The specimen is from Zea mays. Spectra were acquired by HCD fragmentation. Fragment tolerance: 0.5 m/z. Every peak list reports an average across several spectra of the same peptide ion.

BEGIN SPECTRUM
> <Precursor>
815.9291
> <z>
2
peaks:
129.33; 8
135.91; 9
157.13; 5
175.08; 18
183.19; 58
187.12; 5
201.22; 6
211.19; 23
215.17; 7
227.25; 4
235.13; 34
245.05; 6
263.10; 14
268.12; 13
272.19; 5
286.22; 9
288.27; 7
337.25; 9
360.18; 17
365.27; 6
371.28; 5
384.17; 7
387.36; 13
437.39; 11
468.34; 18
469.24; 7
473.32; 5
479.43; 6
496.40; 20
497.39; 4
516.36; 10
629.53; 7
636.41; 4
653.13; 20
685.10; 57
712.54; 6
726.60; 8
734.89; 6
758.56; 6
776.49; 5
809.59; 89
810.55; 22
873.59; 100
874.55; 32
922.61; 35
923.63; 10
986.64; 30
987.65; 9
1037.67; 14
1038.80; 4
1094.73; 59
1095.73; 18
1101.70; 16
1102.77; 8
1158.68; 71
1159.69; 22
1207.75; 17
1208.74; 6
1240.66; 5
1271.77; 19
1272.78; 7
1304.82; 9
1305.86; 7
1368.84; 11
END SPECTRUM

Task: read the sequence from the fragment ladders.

The 2+ precursor at m/z 815.9291 corresponds to a neutral mass of 1629.844 Da.

y series, C-terminal end first, starting from the mass of water plus a proton (19.018):
y1 175.08: +156.06 = R
y2 288.27: +113.19 = L/I
y3 387.36: +99.09 = V
y4 516.36: +129.00 = E
y5 629.53: +113.17 = L/I
y6 776.49: +146.96 = maybe F, or M(+15.99)
y7 873.59: +97.10 = P
y8 986.64: +113.05 = L/I
y9 1101.70: +115.06 = D
y10 1158.68: +56.98 = G
y11 1271.77: +113.09 = L/I
y12 1368.84: +97.07 = P
Going from the last y ion to the whole peptide (MH+): 262.01 = perhaps D + F, or D + M(+15.99), or M + M, or V + Y (order unknown)

We read the b series from the N-terminus, starting from a proton (1.007):
b2 263.10: +262.09 = perhaps D + F, or D + M(+15.99), or M + M, or V + Y (order unknown)
b3 360.18: +97.08 = P
b4 473.32: +113.14 = L/I

Sequence with mass gaps: [262.09]PLGDLP[146.96]LEVLR. L stands for leucine or isoleucine, which have the same mass.

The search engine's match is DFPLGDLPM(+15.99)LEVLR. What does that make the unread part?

DF weighs 262.095, for the gap of 262.09.
M(+15.99) weighs 147.035, for the gap of 146.96.
Peptide mass: 1629.844 Da (calculated).

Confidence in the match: 99%
Identified fragments:
ion	m/z
y7	873.59
y10	1158.68
y12++	685.10
a2	235.13
y7 13C	874.55
y8	986.64
y10 13C	1159.69
y11	1271.77
y1	175.08
b3	360.18
y9	1101.70
b2	263.10
y3	387.36
y12	1368.84
y7++	437.39
y4	516.36
y8 13C	987.65
y9 13C	1102.77
y11 13C	1272.78
y2	288.27
y5	629.53
b2-H2O	245.05
y6	776.49
y1-H2O	157.13
b4	473.32
y11++	636.41